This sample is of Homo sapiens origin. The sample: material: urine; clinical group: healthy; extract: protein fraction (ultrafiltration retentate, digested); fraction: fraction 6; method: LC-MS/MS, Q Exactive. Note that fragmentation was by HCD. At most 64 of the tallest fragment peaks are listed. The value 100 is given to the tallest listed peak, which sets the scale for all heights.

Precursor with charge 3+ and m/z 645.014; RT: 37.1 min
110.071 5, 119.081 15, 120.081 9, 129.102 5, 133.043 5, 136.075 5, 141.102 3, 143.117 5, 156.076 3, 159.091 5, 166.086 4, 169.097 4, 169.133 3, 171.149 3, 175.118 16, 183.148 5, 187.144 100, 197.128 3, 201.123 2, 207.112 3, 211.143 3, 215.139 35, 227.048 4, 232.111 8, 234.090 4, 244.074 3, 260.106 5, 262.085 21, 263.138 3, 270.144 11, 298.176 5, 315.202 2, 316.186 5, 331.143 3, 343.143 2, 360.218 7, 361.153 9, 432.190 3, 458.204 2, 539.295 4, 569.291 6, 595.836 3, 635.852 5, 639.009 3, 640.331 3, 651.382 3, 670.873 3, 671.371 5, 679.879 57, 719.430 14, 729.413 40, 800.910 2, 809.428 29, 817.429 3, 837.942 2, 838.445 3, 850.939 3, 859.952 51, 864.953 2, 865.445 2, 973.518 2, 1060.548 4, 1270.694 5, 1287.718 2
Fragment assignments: 175.118 -> y1, 719.430 -> y5, 360.218 -> y5 2+, 539.295 -> y9 2+, 595.836 -> y10 2+, 1287.718 -> y11, 679.879 -> y12 2+, 729.413 -> y13 2+, 809.428 -> y14 2+, 859.952 -> y15 2+, 215.139 -> b2, 316.186 -> b3, 817.429 -> y6-NH3, 973.518 -> y8-NH3, 1060.548 -> y9-NH3, 1270.694 -> y11-NH3, 635.852 -> y11-NH3 2+, 670.873 -> y12-H2O 2+, 671.371 -> y12-NH3 2+, 800.910 -> y14-NH3 2+, 850.939 -> y15-H2O 2+, 197.128 -> b2-H2O, 298.176 -> b3-H2O, 458.204 -> b4-H2O, 838.445 -> b8-H2O, 187.144 -> a2, 639.009 -> precursor-H2O 3+, 141.102 -> AP-CO internal, 169.097 -> AP internal, 183.148 -> PL-CO internal, 201.123 -> LS internal, 211.143 -> PL internal, 232.111 -> C[Carbamidomethyl]V-CO internal, 234.090 -> TC[Carbamidomethyl]-CO internal, 244.074 -> TC[Carbamidomethyl]-H2O internal, 260.106 -> C[Carbamidomethyl]V internal, 262.085 -> TC[Carbamidomethyl] internal, 331.143 -> C[Carbamidomethyl]VA internal, 343.143 -> TC[Carbamidomethyl]V-H2O internal, 361.153 -> TC[Carbamidomethyl]V internal, 432.190 -> TC[Carbamidomethyl]VA internal, 569.291 -> PLSGVD internal, 120.081 -> imm(F), 133.043 -> imm(C(cam))
Peptide candidates:
1. TLTC[Carbamidomethyl]VAPLSGVDFQLRR, 99%
Mods: carbamidomethylation on C4; Monoisotopic mass: 1932.0251 Da; Bonds covered: 9 of 16; Organism: Homo sapiens; Residues whose order the peaks leave open: T1-L2, S9-D12, F13-R16